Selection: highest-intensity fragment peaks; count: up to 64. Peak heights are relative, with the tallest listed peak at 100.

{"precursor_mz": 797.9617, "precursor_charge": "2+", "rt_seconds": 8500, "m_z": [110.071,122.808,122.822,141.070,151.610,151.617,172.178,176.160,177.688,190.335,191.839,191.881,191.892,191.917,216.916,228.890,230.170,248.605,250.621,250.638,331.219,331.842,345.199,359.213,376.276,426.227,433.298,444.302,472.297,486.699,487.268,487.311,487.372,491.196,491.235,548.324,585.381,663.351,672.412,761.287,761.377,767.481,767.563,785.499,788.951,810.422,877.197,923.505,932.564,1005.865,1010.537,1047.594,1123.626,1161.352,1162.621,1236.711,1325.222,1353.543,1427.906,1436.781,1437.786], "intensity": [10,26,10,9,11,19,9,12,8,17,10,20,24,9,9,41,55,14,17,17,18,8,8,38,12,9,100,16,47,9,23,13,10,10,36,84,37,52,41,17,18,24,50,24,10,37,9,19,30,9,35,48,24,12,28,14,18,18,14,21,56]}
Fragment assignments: y1 +K(tmt) at 376.276 | y2 +G at 433.298 | y3 +D at 548.324 | y4 +N(deam) at 663.351 | y5 +F at 810.422 | y6 +L at 923.505 | y7 +S at 1010.537 | y8 +L at 1123.626 | y9 +I at 1236.711 | b1 +(tmt)-E at 359.213 | b2 +I at 472.297 | b3 +L at 585.381 | b4 +S at 672.412 | b5 +L at 785.499 | b6 +F at 932.564 | b7 +N(deam) at 1047.594 | b8 +D at 1162.621 | b5-H2O at 767.481 | a1 at 331.219 | a2 at 444.302 | p-H2O++ at 788.951 | tag ion at 230.170
Candidates, best first: {"(tmt)-EILSLFN(deam)DGK(tmt)": 0.99}
Formula: C67[13C]8H121N13[15N]2O22
Theoretical neutral mass: 1593.9020 Da
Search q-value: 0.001

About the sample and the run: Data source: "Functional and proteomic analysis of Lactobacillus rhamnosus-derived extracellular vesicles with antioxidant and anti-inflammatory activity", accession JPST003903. Species: Lacticaseibacillus rhamnosus. The sample: strain: BS-Pro-8 (KCTC 15876BP); material: bacterial vesicles (extracellular vesicles and cell-derived vesicles, pooled); method: TMT 6-plex, nano-LC C18, Orbitrap Exploris 480; tmt channels: extracellular vesicles and cell-derived vesicles. Proteins were digested with trypsin. Method used for fragmentation: HCD.